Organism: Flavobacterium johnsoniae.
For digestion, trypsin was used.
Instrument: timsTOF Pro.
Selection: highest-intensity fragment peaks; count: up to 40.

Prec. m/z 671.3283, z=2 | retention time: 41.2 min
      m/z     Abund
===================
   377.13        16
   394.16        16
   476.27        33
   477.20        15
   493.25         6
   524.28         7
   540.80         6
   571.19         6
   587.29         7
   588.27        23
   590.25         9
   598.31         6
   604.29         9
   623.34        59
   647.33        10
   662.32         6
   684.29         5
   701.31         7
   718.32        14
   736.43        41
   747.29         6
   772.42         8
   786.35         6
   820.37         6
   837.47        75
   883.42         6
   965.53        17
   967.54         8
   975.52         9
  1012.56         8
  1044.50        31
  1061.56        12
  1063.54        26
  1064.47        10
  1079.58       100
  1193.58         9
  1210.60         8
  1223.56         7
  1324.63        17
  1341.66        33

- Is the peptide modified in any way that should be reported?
  No modification to report.

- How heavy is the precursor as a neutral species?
  Result 1340.642 Da; calc: (m/z − 1.00728) × 2.

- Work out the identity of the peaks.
  1079.58,y9
837.47,y7
623.34,y5
736.43,y6
1341.66,prec
476.27,y4
965.53,y8
377.13,b3
1061.56,y9-H2O
1064.47,b9-H2O
1193.58,y10-NH3
1210.60,y10
701.31,b6-H2O
662.32,prec-H2O^2

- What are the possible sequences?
  MMNQTLFSELK
Reliability: confident

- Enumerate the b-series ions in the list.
  b3.

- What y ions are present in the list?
  y4, y5, y6, y7, y8, y9 and y10.

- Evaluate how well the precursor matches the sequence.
  We calculate m/z 671.3307, so the error is -3.6 ppm.

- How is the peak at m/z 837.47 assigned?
  The identity of the m/z 837.47 peak is y7: the last 7 residues (TLFSELK), charge 1+.